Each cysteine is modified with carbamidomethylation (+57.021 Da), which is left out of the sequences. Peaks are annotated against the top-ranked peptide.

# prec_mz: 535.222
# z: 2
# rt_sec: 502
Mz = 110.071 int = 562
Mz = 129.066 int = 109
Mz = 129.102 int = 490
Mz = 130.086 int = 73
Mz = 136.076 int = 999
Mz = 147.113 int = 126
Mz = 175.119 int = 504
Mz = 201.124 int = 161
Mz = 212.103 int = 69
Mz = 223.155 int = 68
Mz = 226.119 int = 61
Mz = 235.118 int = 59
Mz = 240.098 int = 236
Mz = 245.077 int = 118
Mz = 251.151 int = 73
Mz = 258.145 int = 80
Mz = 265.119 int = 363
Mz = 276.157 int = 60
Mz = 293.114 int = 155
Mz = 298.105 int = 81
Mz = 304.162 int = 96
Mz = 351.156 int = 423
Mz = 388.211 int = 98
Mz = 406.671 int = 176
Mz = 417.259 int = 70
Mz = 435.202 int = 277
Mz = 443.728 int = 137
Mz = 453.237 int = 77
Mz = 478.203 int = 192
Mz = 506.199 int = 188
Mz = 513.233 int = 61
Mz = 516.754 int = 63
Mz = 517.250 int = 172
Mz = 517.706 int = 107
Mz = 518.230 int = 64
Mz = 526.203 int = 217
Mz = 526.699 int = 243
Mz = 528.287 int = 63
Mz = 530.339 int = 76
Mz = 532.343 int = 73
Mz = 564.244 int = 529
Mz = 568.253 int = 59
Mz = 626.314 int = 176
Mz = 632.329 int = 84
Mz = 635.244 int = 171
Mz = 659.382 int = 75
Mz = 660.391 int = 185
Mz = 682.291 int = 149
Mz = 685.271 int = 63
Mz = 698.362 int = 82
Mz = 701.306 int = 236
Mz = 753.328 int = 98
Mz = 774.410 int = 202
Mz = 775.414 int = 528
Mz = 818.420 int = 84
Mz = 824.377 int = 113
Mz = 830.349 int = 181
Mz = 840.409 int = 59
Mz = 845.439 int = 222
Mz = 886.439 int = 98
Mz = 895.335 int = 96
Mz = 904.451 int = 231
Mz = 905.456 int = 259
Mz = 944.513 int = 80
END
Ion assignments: 110.071 -> Imm-H | 564.244 -> y4 | 175.119 -> y1 | 351.156 -> y5(2+) | 435.202 -> y3 | 240.098 -> b2 | 701.306 -> y5 | 478.203 -> a4 | 506.199 -> b4 | 830.349 -> y6 | 406.671 -> y6-H2O(2+) | 635.244 -> b5 | 304.162 -> y2 | 895.335 -> b7 | 212.103 -> a2
Suggested sequence: (-17.03)-QQEHEMER
Estimated confidence: confident
Mods: cyclisation to pyroglutamate on the N-terminus; Chemical formula: C42H64N14O17S; Monoisotopic mass: 1068.4295 Da; Bond coverage: 6 of 7; Protein: Large ribosomal subunit protein mL40 (Mrpl40, Q9Z2Q5); Position in protein: 126-133; Species: Mus musculus; Observed mass: 1068.429 Da; Order not fixed by the main ion series: Q1-Q2

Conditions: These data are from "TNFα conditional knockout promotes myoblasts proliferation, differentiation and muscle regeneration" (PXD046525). Sample origin: Mus musculus. Recorded for this sample: material: primary myoblasts; genotype: floxed control (Tnf flox); time: 2 days differentiation; extract: cytoplasmic protein fraction. The protease used was trypsin. Data were collected with HCD fragmentation on Orbitrap Exploris 480.